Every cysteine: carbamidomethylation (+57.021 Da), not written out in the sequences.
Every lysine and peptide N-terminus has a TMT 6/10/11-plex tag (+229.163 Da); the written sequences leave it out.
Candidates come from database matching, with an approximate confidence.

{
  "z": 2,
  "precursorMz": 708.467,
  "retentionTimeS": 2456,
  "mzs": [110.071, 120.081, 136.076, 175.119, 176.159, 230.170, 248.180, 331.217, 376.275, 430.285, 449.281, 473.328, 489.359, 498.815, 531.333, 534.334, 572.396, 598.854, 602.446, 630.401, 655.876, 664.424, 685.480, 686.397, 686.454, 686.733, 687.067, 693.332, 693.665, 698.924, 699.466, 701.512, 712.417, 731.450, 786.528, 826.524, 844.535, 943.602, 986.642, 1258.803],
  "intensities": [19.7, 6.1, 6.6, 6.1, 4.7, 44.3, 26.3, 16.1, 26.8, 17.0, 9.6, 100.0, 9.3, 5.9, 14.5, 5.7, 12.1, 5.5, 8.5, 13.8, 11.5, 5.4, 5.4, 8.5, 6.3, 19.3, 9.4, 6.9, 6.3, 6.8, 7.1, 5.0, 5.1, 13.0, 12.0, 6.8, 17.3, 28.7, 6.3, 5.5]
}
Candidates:
1) TVTVTLVPK [0.99]
Bond coverage: 8 of 8
Observed mass: 1414.919 Da
Order not fixed by the main ion series: none
Ion assignments: y2 (473.328); tag ion (230.170); b7 (943.602); y1 (376.275); b6 (844.535); b2 (430.285); b1 (331.217); b3 (531.333); b4 (630.401); b5 (731.450); y3 (572.396); y5 (786.528); b6-H2O (826.524); y7 (986.642); y4 (685.480)

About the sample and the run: The sample comes from Oceanidesulfovibrio marinus. Sample details: run type: fraction series; strain: CS1; material: cells. The protein sample was treated with trypsin for digestion. Run on Q Exactive Plus, fragmented with HCD.